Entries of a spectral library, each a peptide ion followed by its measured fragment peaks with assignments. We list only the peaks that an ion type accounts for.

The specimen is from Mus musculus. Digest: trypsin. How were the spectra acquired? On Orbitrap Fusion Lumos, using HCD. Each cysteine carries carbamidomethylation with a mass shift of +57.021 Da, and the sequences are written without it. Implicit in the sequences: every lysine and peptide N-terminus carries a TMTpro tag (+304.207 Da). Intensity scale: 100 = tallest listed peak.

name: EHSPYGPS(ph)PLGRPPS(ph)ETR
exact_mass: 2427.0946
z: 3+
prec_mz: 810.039
(110.071, 13) (imm H)
(175.119, 44) (y1+)
(276.166, 100) (y2+)
(305.214, 38) (cleaved tag)
(434.257, 51) (b1+)
(546.301, 77) (y10-H3PO4++)
(571.316, 31) (b2+)
(640.337, 31) (b3-H2O+)
(658.347, 59) (b3+)
(668.336, 79) (y6-H3PO4+)
(782.912, 26) (b12-H3PO4++)
(918.462, 18) (b5+)
(975.484, 14) (b6+)
(1141.559, 18) (b8-H3PO4+)
ID confidence: fairly confident

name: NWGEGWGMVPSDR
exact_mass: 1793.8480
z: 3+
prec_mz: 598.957
(159.091, 17) (imm W)
(175.119, 8) (y1+)
(237.618, 3) (y4++)
(305.214, 100) (cleaved tag)
(377.177, 2) (y3+)
(419.257, 8) (b1+)
(457.204, 6) (y4-NH3+)
(474.230, 20) (y4+)
(573.298, 5) (y5+)
(577.341, 3) (a2+)
(605.335, 4) (b2+)
(662.357, 6) (b3+)
(704.339, 3) (y6+)
(761.359, 19) (y7+)
(791.399, 6) (b4+)
(848.420, 9) (b5+)
(1004.458, 4) (y9+)
(1091.521, 3) (b7+)
ID confidence: confident